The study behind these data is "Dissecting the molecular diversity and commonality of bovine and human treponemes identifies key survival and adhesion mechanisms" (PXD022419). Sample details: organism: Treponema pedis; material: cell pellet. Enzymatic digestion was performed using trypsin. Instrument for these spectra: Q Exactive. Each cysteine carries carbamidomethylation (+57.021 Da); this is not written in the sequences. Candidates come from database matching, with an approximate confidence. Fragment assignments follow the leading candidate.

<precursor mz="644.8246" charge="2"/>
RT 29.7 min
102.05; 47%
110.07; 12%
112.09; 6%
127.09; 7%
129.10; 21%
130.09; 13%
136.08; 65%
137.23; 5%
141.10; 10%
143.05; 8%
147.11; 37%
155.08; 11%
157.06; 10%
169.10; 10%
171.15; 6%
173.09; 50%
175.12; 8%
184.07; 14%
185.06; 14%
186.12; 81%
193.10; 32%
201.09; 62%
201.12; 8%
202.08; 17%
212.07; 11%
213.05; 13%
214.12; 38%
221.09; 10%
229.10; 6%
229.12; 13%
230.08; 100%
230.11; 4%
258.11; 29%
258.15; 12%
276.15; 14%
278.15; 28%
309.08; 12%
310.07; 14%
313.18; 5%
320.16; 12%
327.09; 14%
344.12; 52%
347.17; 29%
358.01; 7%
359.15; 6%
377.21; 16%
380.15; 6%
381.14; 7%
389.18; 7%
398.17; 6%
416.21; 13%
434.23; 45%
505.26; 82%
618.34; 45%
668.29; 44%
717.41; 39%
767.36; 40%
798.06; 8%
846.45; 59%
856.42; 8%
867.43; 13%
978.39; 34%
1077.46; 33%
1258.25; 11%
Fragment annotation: 147.11: y1 | 276.15: y2 | 377.21: y3 | 434.23: y4 | 505.26: y5 | 618.34: y6 | 717.41: y7 | 846.45: y8 | 230.08: b2 | 344.12: b3 | 129.10: y1-H2O | 130.09: y1-NH3 | 258.15: y2-H2O | 416.21: y4-H2O | 212.07: b2-H2O | 213.05: b2-NH3 | 327.09: b3-NH3 | 767.36: b7-NH3 | 202.08: a2 | 186.12: int. NV-CO | 201.12: int. VE-CO | 214.12: int. NV | 229.12: int. VE | 230.11: int. AGT | 102.05: imm. E
Top candidate: NDNVEVIAGTEK - firm
Formula: C53H89N15O22
Monoisotopic mass: 1287.6307 Da
Error: +3.1 ppm
Bonds covered: 10 of 11
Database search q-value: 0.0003
Protein match: Large ribosomal subunit protein uL24 (rplX, S5ZXC0)
Protein positions: 12-23
Order not shown by the fragments: N1-D2